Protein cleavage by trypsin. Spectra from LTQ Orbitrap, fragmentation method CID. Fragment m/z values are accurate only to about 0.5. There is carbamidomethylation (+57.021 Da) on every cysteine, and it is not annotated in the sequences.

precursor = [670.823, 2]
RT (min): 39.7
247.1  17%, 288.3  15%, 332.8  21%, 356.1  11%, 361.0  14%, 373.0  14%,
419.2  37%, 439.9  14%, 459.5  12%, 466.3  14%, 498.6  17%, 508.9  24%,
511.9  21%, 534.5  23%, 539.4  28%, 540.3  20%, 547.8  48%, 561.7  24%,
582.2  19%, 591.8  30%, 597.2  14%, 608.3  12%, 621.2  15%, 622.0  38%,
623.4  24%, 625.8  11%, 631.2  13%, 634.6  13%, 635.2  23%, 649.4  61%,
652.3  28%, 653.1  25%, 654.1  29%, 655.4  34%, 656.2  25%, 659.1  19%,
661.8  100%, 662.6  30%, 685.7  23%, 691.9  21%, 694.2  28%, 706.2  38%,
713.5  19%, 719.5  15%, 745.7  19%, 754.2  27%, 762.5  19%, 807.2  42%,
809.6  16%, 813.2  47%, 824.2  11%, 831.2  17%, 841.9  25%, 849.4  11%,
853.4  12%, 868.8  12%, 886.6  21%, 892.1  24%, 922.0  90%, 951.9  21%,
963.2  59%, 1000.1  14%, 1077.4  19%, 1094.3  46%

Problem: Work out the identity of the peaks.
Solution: {"247.1": "b_2", "419.2": "y_3", "547.8": "y_9++", "621.2": "y_10++", "649.4": "y_5", "661.8": "precursor-H2O++", "807.2": "b_7", "849.4": "y_7", "922.0": "b_8", "963.2": "y_8", "1094.3": "y_9"}

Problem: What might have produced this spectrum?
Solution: VFMNSLDDPFR - 99%

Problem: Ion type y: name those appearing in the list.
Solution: y3, y5, y7, y8, y9 and y10.